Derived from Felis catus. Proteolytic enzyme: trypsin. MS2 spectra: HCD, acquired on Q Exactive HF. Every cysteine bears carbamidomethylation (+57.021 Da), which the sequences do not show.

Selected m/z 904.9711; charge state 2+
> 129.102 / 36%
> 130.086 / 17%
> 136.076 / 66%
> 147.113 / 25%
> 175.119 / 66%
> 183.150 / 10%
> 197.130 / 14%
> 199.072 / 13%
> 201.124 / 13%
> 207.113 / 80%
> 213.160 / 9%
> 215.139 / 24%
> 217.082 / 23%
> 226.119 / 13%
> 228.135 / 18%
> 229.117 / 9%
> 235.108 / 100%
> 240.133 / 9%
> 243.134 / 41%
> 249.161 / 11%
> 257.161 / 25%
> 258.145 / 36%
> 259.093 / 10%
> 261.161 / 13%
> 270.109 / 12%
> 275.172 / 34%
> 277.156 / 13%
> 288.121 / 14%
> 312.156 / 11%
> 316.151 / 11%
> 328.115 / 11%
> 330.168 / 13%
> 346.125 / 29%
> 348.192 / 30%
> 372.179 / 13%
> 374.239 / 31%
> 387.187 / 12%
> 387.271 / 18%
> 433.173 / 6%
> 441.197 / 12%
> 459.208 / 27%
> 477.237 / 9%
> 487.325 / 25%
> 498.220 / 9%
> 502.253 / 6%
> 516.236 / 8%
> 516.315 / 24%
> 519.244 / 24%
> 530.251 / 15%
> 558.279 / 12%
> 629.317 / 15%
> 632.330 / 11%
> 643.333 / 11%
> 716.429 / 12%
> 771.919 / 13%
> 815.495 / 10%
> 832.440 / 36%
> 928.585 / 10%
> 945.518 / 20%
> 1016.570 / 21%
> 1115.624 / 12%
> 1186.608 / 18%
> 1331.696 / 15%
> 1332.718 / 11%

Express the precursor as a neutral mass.
Take the m/z, subtract 1.00728, multiply what remains by 2, and you get 1807.928 Da.

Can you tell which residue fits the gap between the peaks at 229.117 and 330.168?
They sit 101.051 apart, and that matches threonine (T) (residue mass 101.048).

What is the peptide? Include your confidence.
IDTEIASLKTLM[+15.9949]ESNK
Match probability: 95%
Next best: n/a

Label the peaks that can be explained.
129.102  y1-H2O
130.086  y1-NH3
147.113  y1
201.124  a2
229.117  b2
261.161  y2
312.156  b3-H2O
330.168  b3
348.192  y3
441.197  b4-H2O
459.208  b4
477.237  y4
643.333  b6
1332.718  b12

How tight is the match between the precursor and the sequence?
Compared with the calculated m/z (904.9691), the error amounts to +2.2 ppm.

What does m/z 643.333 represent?
m/z 643.333 is identified as b6, representing the first 6 residues (IDTEIA), charge 1+.

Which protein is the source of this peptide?
Coiled-coil domain containing 90B (CCDC90B, A0ABI7ZD83), residues 213 to 228.

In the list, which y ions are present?
y1, y2, y3 and y4.